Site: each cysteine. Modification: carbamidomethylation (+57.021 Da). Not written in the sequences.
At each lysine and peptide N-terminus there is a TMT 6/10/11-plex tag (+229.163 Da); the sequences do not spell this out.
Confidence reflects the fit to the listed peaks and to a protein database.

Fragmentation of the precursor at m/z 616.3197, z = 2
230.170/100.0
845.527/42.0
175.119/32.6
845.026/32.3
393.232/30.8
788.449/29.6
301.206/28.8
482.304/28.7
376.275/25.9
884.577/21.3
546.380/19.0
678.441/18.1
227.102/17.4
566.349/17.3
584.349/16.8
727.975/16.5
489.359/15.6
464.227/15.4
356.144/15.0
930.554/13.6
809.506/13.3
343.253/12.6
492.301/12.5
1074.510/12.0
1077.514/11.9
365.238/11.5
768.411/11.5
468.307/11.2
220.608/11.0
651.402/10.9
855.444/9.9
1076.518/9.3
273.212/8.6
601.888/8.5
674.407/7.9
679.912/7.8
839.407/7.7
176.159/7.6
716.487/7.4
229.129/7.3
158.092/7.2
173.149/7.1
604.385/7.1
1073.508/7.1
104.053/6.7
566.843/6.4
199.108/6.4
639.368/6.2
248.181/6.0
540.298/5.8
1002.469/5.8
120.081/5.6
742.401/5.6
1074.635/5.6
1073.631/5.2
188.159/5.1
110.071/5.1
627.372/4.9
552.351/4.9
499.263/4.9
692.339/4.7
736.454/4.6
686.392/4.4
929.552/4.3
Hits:
1. YFVESMAR (prob. 99%)
Formula: C53[13C]4H87N12[15N]O15S; Backbone bonds with an ion: 6 of 7; Residues the ladder does not order: M6-A7
Identified fragments: 104.053 [imm M] | 120.081 [imm F] | 158.092 [y1-NH3] | 175.119 [y1] | 229.129 [y2-NH3] | 230.170 [cleaved tag] | 365.238 [a1] | 393.232 [b1] | 464.227 [y4] | 540.298 [b2] | 639.368 [b3] | 692.339 [y6] | 768.411 [b4] | 839.407 [y7] | 855.444 [b5]

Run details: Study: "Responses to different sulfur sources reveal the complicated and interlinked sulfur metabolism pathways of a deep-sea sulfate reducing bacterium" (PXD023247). Sampled organism(s): Oceanidesulfovibrio marinus. The sample: run type: fraction series; strain: CS1; material: cells. The proteins were cleaved with trypsin. Spectra from Q Exactive Plus, fragmentation method HCD.